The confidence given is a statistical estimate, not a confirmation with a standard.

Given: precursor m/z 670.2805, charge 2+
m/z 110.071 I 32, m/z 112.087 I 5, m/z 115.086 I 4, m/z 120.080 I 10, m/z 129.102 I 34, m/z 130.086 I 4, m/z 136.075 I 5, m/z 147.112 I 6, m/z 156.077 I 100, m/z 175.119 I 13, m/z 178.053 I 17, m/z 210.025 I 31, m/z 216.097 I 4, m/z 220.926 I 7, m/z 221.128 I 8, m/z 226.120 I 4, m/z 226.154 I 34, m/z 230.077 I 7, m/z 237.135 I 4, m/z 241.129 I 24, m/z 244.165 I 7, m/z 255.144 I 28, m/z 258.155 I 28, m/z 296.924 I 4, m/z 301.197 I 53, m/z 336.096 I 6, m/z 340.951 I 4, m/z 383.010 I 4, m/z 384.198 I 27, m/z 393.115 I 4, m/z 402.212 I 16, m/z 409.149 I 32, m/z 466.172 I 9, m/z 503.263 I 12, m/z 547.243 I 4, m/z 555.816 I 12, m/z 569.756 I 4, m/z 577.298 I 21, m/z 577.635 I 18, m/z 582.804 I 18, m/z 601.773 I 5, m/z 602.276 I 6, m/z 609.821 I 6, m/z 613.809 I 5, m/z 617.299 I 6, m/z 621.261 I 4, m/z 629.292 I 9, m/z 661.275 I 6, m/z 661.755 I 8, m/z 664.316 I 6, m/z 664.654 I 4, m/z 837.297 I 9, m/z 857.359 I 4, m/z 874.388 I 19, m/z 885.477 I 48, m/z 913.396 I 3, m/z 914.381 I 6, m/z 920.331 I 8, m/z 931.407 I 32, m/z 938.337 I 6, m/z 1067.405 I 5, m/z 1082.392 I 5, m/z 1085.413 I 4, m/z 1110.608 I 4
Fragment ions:
110.07,imm(H)
112.09,imm(R-NH3)
120.08,imm(F)
156.08,y1
216.10,internal-NT
237.14,y2-H2O
241.13,b2-NH3
255.14,y2
258.16,b2
402.21,y3
409.15,b3
466.17,b4
503.26,y4
617.30,y5
661.28,prec-H2O++
837.30,b7
857.36,y7-NH3
874.39,y7
913.40,y8-H2O
914.38,y8-NH3
920.33,b8-H2O
931.41,y8
938.34,b8
1067.41,b9-H2O
1082.39,y9
1085.41,b9
Match: TRC[Trioxidation]GPC[Carbamidomethyl]NTFVH
Certainty: high
Runners-up: none in contention
Modified residues: trioxidation on C3 and carbamidomethylation on C6; Elemental formula: C53H82N18O19S2; Residues the ladder does not order: T1-R2, P5-C6

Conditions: The study's record names Homo sapiens and Mus musculus. Peptides were generated by digestion with trypsin. Data acquired on Q Exactive.